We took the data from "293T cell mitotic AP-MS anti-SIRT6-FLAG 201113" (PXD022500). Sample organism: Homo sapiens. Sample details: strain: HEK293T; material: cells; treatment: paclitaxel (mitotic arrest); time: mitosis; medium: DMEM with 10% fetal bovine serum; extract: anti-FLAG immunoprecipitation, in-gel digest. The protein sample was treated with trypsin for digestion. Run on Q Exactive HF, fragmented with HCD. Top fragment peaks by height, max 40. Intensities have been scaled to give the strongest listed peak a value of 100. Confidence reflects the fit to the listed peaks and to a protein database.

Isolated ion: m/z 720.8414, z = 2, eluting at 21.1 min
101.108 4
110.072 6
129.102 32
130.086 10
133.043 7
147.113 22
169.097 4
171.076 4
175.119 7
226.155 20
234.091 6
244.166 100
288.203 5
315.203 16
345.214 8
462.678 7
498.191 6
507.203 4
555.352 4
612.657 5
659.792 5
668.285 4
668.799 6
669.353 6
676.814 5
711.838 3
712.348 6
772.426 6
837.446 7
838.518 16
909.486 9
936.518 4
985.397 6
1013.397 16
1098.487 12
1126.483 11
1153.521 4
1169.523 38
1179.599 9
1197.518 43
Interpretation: no reliable match